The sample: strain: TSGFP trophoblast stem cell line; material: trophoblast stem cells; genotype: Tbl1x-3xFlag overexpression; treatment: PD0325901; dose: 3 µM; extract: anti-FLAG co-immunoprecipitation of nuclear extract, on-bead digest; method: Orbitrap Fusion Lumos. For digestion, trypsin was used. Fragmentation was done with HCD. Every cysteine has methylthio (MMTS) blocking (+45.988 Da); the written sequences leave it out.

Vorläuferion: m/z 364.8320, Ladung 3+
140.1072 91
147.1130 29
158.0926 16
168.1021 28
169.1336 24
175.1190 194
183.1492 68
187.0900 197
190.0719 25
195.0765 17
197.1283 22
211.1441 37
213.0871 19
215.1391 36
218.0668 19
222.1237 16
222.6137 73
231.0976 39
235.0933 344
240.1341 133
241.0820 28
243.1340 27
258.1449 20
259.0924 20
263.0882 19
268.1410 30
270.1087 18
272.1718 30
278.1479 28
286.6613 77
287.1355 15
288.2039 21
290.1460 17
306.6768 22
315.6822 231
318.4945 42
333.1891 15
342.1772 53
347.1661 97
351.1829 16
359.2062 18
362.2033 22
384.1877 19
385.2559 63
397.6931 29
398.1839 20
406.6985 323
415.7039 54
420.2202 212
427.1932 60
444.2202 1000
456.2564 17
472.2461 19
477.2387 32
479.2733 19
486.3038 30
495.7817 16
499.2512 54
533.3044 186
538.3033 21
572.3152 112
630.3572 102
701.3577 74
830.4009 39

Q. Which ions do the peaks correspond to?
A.
175.1190 → y1 +R
290.1460 → y2 +D
347.1661 → y3 +G
444.2202 → y4 +P
222.6137 → y4^2+
572.3152 → y5 +K
286.6613 → y5^2+
701.3577 → y6 +E
351.1829 → y6^2+
830.4009 → y7 +E
415.7039 → y7^2+
472.2461 → y8^2+ +L
263.0882 → b2 +CL
158.0926 → y1-NH3
427.1932 → y4-NH3
278.1479 → y5-NH3^2+
342.1772 → y6-H2O^2+
406.6985 → y7-H2O^2+
235.0933 → a2
215.1391 → int. LE-CO
231.0976 → int. EE-CO
240.1341 → int. EK-H2O
241.0820 → int. EE-H2O
243.1340 → int. LE
258.1449 → int. EK
259.0924 → int. EE
270.1087 → int. PGD

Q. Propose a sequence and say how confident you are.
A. CLEEKPGDR (99%)

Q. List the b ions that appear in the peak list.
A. b2.

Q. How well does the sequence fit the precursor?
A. m/z (calc) = 364.8319; error = +0.2 ppm.

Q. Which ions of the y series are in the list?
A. y1, y2, y3, y4, y5, y6, y7 and y8.

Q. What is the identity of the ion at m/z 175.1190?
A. The ion y1 accounts for m/z 175.1190: the last residue (R), charge 1+.